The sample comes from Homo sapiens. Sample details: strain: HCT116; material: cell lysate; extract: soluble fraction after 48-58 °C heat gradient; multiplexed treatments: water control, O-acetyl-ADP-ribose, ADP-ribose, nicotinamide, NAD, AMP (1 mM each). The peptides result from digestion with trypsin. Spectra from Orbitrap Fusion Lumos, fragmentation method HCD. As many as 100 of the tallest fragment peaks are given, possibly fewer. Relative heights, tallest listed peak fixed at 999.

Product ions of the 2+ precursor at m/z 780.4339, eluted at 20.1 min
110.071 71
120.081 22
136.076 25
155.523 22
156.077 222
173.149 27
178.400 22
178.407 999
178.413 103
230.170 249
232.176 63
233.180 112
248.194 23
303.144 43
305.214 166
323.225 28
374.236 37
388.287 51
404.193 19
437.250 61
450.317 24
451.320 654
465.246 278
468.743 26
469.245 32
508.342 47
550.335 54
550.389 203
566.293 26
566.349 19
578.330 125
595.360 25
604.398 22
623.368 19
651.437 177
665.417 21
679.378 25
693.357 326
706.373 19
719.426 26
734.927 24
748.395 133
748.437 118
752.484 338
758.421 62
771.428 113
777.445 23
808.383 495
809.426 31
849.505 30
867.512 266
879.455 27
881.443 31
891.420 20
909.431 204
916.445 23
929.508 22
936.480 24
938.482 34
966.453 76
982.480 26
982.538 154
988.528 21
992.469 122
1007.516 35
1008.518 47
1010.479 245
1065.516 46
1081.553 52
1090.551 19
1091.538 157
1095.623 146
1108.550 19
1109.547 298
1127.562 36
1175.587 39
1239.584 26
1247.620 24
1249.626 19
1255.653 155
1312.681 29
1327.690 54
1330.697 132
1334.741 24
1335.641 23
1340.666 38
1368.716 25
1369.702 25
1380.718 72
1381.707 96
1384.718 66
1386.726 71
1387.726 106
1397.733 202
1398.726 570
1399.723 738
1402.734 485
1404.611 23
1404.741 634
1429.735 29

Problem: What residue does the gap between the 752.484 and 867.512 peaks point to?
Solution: Observed difference: 115.028. Matching residue: aspartate (D). Residue mass: 115.027.

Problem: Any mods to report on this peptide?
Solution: Yes, a TMTpro tag on the N-terminus, carbamidomethylation on C1 and a TMTpro tag on K8.

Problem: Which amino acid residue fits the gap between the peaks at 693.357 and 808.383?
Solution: The separation is 115.026, consistent with aspartate (D) at residue mass 115.027.

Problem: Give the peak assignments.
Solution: 451.320 y1, 808.383 b4, 752.484 y4, 693.357 b3, 1109.547 b7, 465.246 b1, 867.512 y5, 1010.479 b6, 909.431 b5, 550.389 y2, 651.437 y3, 305.214 intact tag, 1091.538 b7-H2O, 982.538 y6, 1095.623 y7, 578.330 b2, 992.469 b6-H2O, 771.428 precursor-H2O^2, 437.250 a1, 550.335 a2, 1081.553 a7, 849.505 y5-H2O, 982.480 a6, 891.420 b5-H2O

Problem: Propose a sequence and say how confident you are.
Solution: (tmtpro)-C(cam)LDDTTVK(tmtpro)
Confidence in the match: 99%
Next best: n/a

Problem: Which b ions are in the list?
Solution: b1, b2, b3, b4, b5, b6 and b7.

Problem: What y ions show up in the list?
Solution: y1, y2, y3, y4, y5, y6 and y7.

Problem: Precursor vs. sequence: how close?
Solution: The theoretical value, m/z 780.4334, yields a relative error of +0.7 ppm.